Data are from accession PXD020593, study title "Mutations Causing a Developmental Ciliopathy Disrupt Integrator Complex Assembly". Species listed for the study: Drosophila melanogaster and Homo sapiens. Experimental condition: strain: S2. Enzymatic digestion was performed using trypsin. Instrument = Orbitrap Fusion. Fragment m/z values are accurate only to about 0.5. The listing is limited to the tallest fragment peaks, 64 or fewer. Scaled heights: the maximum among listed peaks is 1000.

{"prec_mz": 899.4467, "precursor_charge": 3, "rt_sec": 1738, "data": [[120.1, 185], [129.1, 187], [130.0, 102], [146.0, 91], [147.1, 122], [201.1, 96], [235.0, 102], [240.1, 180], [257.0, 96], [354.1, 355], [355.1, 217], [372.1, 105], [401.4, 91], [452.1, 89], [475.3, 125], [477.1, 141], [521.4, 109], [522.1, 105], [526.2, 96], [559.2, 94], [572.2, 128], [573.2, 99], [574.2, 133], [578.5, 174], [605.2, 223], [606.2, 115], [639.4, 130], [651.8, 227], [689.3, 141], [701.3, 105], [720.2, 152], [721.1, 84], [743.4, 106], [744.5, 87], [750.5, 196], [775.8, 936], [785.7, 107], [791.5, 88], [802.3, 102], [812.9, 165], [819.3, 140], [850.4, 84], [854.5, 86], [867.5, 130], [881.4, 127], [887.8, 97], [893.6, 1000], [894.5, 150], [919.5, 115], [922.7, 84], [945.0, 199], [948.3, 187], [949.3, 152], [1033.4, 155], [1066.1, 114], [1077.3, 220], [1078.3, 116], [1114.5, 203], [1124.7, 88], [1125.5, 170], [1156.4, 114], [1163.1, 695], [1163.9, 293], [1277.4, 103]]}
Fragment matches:
147.1 y1
477.1 y4
605.2 y5
720.2 y6
819.3 y7
948.3 y8
1077.3 y9
1277.4 y11
639.4 y11++
945.0 y16++
1066.1 y18++
1114.5 y19++
743.4 y19+++
1163.1 y20++
775.8 y20+++
257.0 b2
372.1 b3
354.1 b3-H2O
452.1 b4-NH3
1156.4 b10-NH3
651.8 b11-H2O++
701.3 b12-H2O++
893.6 prec-H2O+++
120.1 imm(F)
606.2 y5 13C
721.1 y6 13C
1078.3 y9 13C
Ranking: {"QQDPPIEHDLFVSLEEVDKGC[Carbamidomethyl]IK": "99%"}
Formula: C118H186N30O40S; Theoretical neutral mass: 2695.3163 Da; Precursor error: +0.7 ppm; Explained intensity: 57%; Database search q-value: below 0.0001; Source protein: DnaJ protein homolog 1 (DnaJ-1, Q24133); Protein positions: 154-176